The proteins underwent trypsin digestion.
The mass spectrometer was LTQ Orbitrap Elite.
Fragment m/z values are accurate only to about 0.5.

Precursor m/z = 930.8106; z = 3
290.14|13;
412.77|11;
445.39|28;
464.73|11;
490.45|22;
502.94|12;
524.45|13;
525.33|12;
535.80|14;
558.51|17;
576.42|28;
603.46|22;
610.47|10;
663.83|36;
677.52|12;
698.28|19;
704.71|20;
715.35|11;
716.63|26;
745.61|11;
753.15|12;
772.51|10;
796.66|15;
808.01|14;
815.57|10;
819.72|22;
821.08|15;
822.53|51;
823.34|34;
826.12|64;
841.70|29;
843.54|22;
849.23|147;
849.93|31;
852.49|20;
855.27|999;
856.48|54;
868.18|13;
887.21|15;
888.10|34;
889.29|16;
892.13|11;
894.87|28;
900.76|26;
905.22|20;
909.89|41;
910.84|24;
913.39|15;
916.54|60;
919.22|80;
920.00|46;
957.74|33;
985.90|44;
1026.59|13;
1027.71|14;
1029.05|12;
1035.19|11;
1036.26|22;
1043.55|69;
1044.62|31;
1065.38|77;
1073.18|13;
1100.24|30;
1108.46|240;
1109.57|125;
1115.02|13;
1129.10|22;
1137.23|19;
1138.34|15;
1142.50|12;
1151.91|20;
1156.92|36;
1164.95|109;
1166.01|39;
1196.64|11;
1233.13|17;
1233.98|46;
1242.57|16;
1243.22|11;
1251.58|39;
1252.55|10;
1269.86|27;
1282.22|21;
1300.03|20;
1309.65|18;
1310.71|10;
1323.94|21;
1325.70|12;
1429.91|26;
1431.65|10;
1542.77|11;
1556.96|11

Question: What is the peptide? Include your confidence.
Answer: EVPHLSGTLINSLC[Carbamidomethyl]LLSDHTLAEDR (99%)

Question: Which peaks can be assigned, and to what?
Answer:
y23+++	855.27
y20++	1108.46
y23-H2O+++	849.23
y21++	1164.95
y9+	1043.55
y17++	985.90
b23++	1251.58
y10+	1156.92
y9+ isotope	1044.62
y7+	841.70
y11+	1269.86
y12+	1429.91
y5+	603.46
y4+	490.45
y18++	1036.26
y6+	704.71
b24-H2O++	1300.03

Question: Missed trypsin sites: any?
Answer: None present.

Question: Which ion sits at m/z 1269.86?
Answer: The peak at m/z 1269.86 is assigned to y11+, which represents the last 11 residues (LLSDHTLAEDR), charge 1+.

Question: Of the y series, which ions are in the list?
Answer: y4, y5, y6, y7, y9, y10, y11, y12, y17, y18, y20, y21 and y23.

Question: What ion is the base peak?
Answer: The peak at m/z 855.27 belongs to y23+++, i.e. the last 23 residues (PHLSGTLINSLCLLSDHTLAEDR), charge 3+.